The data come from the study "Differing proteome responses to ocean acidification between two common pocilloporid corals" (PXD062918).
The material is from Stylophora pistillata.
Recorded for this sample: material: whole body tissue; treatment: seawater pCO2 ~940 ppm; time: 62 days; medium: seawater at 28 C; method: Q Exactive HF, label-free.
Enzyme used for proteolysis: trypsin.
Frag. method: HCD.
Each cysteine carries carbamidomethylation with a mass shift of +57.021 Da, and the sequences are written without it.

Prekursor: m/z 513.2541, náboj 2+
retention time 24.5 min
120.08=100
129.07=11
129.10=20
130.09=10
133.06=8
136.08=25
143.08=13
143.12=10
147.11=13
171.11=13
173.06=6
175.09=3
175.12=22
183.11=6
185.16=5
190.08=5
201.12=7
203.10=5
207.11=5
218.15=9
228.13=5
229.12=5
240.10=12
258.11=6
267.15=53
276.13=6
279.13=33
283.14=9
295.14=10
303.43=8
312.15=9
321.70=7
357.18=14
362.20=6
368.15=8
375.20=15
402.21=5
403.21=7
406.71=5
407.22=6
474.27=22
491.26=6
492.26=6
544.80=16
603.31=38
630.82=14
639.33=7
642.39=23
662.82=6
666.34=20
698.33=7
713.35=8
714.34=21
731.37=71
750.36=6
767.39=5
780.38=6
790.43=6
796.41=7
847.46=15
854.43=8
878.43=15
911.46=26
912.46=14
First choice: FFQEVAER
ID confidence: firm
Modified residues: none; Molecular formula: C47H68N12O14; Mass error: -4.0 ppm; Explained intensity: 50%; Backbone bonds with an ion: 6 of 7; Protein match: beta-N-acetylhexosaminidase (HEXB, A0A2B4S6E3); Residues: 681-688; Taxon: Stylophora pistillata; Observed mass: 1024.494 Da
Peak labels:
120.08=100 "imm F"
129.07=11 "unassigned"
129.10=20 "unassigned"
130.09=10 "unassigned"
133.06=8 "unassigned"
136.08=25 "unassigned"
143.08=13 "unassigned"
143.12=10 "internal-VA-CO"
147.11=13 "unassigned"
171.11=13 "internal-VA"
173.06=6 "unassigned"
175.09=3 "unassigned"
175.12=22 "y1"
183.11=6 "unassigned"
185.16=5 "unassigned"
190.08=5 "unassigned"
201.12=7 "internal-EV-CO"
203.10=5 "unassigned"
207.11=5 "unassigned"
218.15=9 "unassigned"
228.13=5 "unassigned"
229.12=5 "internal-EV"
240.10=12 "internal-QE-H2O"
258.11=6 "internal-QE"
267.15=53 "a2"
276.13=6 "internal-FQ"
279.13=33 "unassigned"
283.14=9 "unassigned"
295.14=10 "b2"
303.43=8 "unassigned"
312.15=9 "unassigned"
321.70=7 "unassigned"
357.18=14 "y6-H2O^2+"
362.20=6 "unassigned"
368.15=8 "unassigned"
375.20=15 "y3"
402.21=5 "unassigned"
403.21=7 "unassigned"
406.71=5 "unassigned"
407.22=6 "unassigned"
474.27=22 "y4"
491.26=6 "unassigned"
492.26=6 "unassigned"
544.80=16 "unassigned"
603.31=38 "y5"
630.82=14 "unassigned"
639.33=7 "unassigned"
642.39=23 "unassigned"
662.82=6 "unassigned"
666.34=20 "unassigned"
698.33=7 "unassigned"
713.35=8 "y6-H2O"
714.34=21 "y6-NH3"
731.37=71 "y6"
750.36=6 "unassigned"
767.39=5 "unassigned"
780.38=6 "unassigned"
790.43=6 "unassigned"
796.41=7 "unassigned"
847.46=15 "unassigned"
854.43=8 "unassigned"
878.43=15 "y7"
911.46=26 "unassigned"
912.46=14 "unassigned"